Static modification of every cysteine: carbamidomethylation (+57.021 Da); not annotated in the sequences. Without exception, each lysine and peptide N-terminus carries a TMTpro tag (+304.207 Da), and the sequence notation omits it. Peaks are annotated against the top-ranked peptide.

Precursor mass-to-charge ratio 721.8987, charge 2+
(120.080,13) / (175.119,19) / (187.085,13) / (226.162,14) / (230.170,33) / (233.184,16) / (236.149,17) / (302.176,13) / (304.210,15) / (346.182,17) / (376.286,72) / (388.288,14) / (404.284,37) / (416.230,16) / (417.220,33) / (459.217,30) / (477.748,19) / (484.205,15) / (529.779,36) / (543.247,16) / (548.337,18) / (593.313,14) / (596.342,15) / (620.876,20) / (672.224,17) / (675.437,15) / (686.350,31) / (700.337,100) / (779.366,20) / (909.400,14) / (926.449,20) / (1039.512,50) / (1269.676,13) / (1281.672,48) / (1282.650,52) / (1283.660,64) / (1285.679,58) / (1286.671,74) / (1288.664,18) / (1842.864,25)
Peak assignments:
m/z 175.119: y1 +R
m/z 346.182: y4 +GGG
m/z 417.220: y5 +A
m/z 700.337: y8 +GPE
m/z 1039.512: y11 +LPE
m/z 404.284: b1 +V
m/z 909.400: y10-NH3
m/z 376.286: a1
Sequence: VLPEGPEAGGGR
How sure: 99%
PTMs: only the fixed ones
Formula: C56[13C]7H104N16[15N]2O20
Monoisotopic mass: 1441.7850 Da
Precursor error: -1.5 ppm
Matched intensity: 30%
Bond coverage: 5 of 11
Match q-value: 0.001
Protein: Fibronectin type III domain-containing protein 10 (FNDC10, F2Z333)
Residues: 41-52
Species: Homo sapiens
Order taken from the database: L2-E4, G5-E7

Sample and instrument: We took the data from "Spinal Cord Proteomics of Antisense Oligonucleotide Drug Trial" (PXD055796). The biological material was derived from Homo sapiens. The sample: run type: fraction series; material: spinal cord tissue; extract: high-pH reversed-phase peptide fraction; fraction: 60. Protease: trypsin. The spectra come from Orbitrap Astral, and fragmentation was by HCD.